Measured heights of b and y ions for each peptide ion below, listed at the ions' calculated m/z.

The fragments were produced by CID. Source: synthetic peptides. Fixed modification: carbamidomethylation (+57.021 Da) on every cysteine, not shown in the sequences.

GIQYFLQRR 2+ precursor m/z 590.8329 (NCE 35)
171.113 64 b2
175.119 274 y1
286.685 16 y4²⁺
299.171 548 b3
331.220 81 y2
360.219 81 y5²⁺
441.751 161 y6²⁺
459.279 129 y3
462.235 242 b4
503.777 64 b8²⁺
505.780 419 y7²⁺
562.322 387 y8²⁺
572.363 564 y4
609.303 145 b5
719.431 161 y5
722.387 161 b6
850.446 48 b7
882.494 177 y6
1006.547 999 b8
1010.553 48 y7

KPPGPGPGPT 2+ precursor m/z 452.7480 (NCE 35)
217.118 140 y2
226.155 529 b2
274.140 20 y3
316.182 10 b7²⁺
323.208 50 b3
344.692 30 b8²⁺
371.193 170 y4
380.229 270 b4
393.219 290 b9²⁺
428.214 80 y5
477.282 10 b5
525.267 310 y6
534.303 170 b6
582.288 250 y7
631.356 30 b7
679.341 999 y8
688.378 220 b8
776.394 70 y9

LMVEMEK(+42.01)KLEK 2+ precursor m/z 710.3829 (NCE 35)
245.132 160 b2
276.155 60 y2
344.200 50 b3
389.239 140 y3
473.243 80 b4
474.265 100 y7²⁺
516.267 20 b8²⁺
517.334 130 y4
538.786 120 y8²⁺
572.809 10 b9²⁺
588.321 999 y9²⁺
604.283 40 b5
637.330 30 b10²⁺
653.841 310 y10²⁺
687.440 290 y5
733.326 30 b6
816.483 320 y6
903.431 130 b7
947.523 569 y7
1031.526 110 b8
1076.566 539 y8
1144.610 220 b9
1175.634 440 y9
1273.653 330 b10
1306.675 20 y10

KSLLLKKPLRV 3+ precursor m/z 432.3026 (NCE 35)
242.666 40 y4²⁺
306.713 141 y5²⁺
370.761 20 y6²⁺
387.271 50 y3
406.292 202 b7²⁺
427.303 20 y7²⁺
442.302 20 b4
484.324 525 y4
511.360 71 b9²⁺
540.387 151 y9²⁺
555.386 121 b5
583.903 999 y10²⁺
589.411 161 b10²⁺
612.419 81 y5
683.481 111 b6

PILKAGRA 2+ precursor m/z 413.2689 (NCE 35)
211.144 480 b2
226.665 20 b4²⁺
251.658 30 y5²⁺
290.694 30 b6²⁺
303.178 140 y3
308.200 160 y6²⁺
324.228 230 b3
364.742 170 y7²⁺
368.745 460 b7²⁺
374.215 519 y4
452.323 80 b4
502.310 529 y5
523.360 40 b5
580.382 20 b6
615.394 999 y6
728.478 40 y7
736.483 10 b7

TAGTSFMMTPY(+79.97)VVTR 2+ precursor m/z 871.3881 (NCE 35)
276.167 30 y2
331.161 10 b4
375.235 30 y3
418.193 20 b5
474.303 20 y4
565.262 40 b6
662.795 20 y10²⁺
696.302 70 b7
706.311 20 y11²⁺
717.333 100 y5
756.835 30 y12²⁺
785.346 70 y13²⁺
814.386 999 y6
820.864 10 y14²⁺
827.343 120 b8
915.434 819 y7
928.390 70 b9
1025.443 10 b10
1046.474 390 y8
1177.515 280 y9
1324.583 110 y10
1367.541 10 b12
1411.615 60 y11

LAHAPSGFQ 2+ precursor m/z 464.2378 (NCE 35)
147.076 270 y1
185.128 20 b2
294.145 100 y2
322.187 50 b3
351.166 30 y3
391.203 150 b8²⁺
393.224 170 b4
407.696 20 y8²⁺
438.198 40 y4
490.277 20 b5
535.251 150 y5
577.309 80 b6
606.288 50 y6
634.331 130 b7
743.347 20 y7
781.399 999 b8

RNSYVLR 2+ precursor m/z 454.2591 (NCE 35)
175.119 999 y1
271.151 227 b2
275.671 136 y4²⁺
288.203 91 y2
358.183 91 b3
367.203 45 b6²⁺
376.208 136 y6²⁺
387.271 91 y3
521.247 136 b4
550.335 91 y4
620.315 545 b5
637.367 227 y5
733.399 954 b6
751.410 409 y6

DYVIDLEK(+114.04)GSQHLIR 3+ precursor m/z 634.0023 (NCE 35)
279.098 160 b2
378.166 120 b3
405.733 40 y7²⁺
491.250 20 b4
526.802 60 y8²⁺
538.346 20 y4
591.323 60 y9²⁺
606.277 30 b5
647.865 110 y10²⁺
705.378 490 y11²⁺
753.437 30 y6
761.920 999 y12²⁺
810.458 10 y7
811.455 360 y13²⁺

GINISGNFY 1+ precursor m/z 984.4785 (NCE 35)
398.240 52 b4
485.272 86 b5
500.214 17 y4
542.293 52 b6
587.246 190 y5
656.336 276 b7
700.330 138 y6
803.405 999 b8
814.373 258 y7

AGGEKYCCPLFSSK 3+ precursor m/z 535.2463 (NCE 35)
315.130 40 b4
321.177 60 y3
339.695 180 y6²⁺
383.663 90 b7²⁺
419.710 90 y7²⁺
443.225 20 b5
463.678 300 b8²⁺
468.245 190 y4
499.725 40 y8²⁺
512.205 50 b9²⁺
568.747 390 b10²⁺
581.329 70 y5
606.288 50 b6
642.281 280 b11²⁺
645.305 130 y10²⁺
678.382 709 y6
685.797 10 b12²⁺
709.826 80 y11²⁺
729.313 20 b13²⁺
738.336 999 y12²⁺
766.847 400 y13²⁺
838.413 90 y7
926.349 90 b8
998.443 10 y8

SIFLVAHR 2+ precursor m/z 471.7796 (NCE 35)
175.119 60 y1
201.123 160 b2
241.645 10 y4²⁺
298.187 30 y5²⁺
312.178 120 y2
348.192 280 b3
371.722 999 y6²⁺
383.215 470 y3
428.264 40 y7²⁺
461.276 130 b4
482.283 689 y4
560.344 50 b5
595.367 400 y5
631.381 20 b6
742.436 669 y6
768.440 60 b7

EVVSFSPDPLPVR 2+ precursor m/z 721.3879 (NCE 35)
229.118 40 b2
328.187 50 b3
371.240 280 y3
397.232 80 y7²⁺
415.219 40 b4
440.748 10 y8²⁺
484.324 10 y4
514.282 30 y9²⁺
557.798 30 y10²⁺
562.287 70 b5
581.377 300 y5
607.332 260 y11²⁺
649.319 220 b6
696.404 40 y6
793.457 999 y7
861.399 80 b8
880.489 879 y8
1027.557 180 y9
1071.536 130 b10
1114.589 280 y10
1213.658 70 y11
1267.657 30 b12